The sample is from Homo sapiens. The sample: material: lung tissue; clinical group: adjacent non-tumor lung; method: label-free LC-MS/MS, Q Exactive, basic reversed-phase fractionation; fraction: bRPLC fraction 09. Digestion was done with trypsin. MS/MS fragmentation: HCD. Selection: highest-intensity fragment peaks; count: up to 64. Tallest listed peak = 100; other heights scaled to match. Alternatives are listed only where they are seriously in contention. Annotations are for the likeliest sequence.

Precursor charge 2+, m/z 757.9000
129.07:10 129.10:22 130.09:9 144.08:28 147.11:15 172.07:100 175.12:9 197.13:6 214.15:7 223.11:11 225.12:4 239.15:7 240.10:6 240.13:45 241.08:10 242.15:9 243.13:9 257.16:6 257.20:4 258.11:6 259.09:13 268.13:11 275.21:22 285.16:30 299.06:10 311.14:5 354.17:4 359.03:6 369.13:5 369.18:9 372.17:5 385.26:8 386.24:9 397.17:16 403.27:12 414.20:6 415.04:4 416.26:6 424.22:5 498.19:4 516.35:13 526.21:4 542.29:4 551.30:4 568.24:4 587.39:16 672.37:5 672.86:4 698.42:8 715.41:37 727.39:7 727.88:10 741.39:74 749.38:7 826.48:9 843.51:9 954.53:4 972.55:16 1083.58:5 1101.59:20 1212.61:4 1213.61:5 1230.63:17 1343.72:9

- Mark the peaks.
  [(172.07, "b1"), (285.16, "b2"), (144.08, "a1"), (275.21, "y2"), (129.10, "y1-18"), (1101.59, "y9"), (1230.63, "y10"), (972.55, "y8"), (397.17, "b3-17"), (587.39, "y5"), (147.11, "y1"), (516.35, "y4"), (259.09, "EE internal"), (403.27, "y3"), (268.13, "b2-17"), (241.08, "EE-18 internal"), (386.24, "y3-17"), (243.13, "LE internal"), (843.51, "y7"), (130.09, "y1-17"), (1343.72, "y11"), (242.15, "LQ internal"), (826.48, "y7-17"), (698.42, "y6-17"), (385.26, "y3-18"), (214.15, "LQ-28 internal"), (749.38, "precursor-17^2"), (414.20, "b3"), (240.10, "EQ-18 internal"), (258.11, "EQ internal"), (257.16, "a2"), (1213.61, "y10-17"), (372.17, "LEE internal"), (1083.58, "y9-18"), (225.12, "LE-18 internal"), (257.20, "y2-18"), (526.21, "b4-17"), (954.53, "y8-18"), (542.29, "y9-18^2"), (551.30, "y9^2"), (354.17, "LEE-18 internal")]

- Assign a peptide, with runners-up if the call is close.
  (carb)-QLEEEQQALQKK
Assignment confidence: fairly high, 90%

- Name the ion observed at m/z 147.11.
  m/z 147.11 is labelled y1, which refers to the last residue (K), charge 1+.